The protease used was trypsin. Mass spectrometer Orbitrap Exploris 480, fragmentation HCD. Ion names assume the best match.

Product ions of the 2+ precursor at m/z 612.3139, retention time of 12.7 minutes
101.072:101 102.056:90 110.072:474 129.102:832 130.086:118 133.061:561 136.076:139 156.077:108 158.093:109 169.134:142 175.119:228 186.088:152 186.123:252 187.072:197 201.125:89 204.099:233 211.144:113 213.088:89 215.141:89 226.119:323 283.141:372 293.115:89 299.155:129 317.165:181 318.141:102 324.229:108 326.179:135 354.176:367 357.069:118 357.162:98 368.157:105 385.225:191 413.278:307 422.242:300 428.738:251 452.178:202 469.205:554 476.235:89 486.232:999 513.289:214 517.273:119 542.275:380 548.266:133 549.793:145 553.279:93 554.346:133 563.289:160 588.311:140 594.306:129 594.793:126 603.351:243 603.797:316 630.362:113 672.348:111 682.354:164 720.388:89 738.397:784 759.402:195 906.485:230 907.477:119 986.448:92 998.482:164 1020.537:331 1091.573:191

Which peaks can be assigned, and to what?
133.061 (y1) | 204.099 (y2) | 318.141 (y3) | 486.232 (y5) | 682.354 (y7) | 186.123 (b2) | 317.165 (b3) | 542.275 (b5) | 738.397 (b7) | 906.485 (b9) | 1020.537 (b10) | 1091.573 (b11) | 186.088 (y2-H2O) | 187.072 (y2-NH3) | 469.205 (y5-NH3) | 299.155 (b3-H2O) | 720.388 (b7-H2O) | 603.797 (precursor-NH3++) | 226.119 (internal PQ) | 283.141 (internal PAN) | 354.176 (internal PANA) | 357.162 (internal MPQ) | 422.242 (internal PQPV) | 101.072 (imm. Q)

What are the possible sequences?
  GKMPQPVPANAN (confidence 0.99)

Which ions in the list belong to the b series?
b2, b3, b5, b7, b9, b10 and b11.

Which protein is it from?
Large ribosomal subunit protein uL1 (rpl1, Q6M0L0, Methanococcus maripaludis), residues 127 to 138.

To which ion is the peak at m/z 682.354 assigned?
m/z 682.354: y7, the last 7 residues (PVPANAN), charge 1+.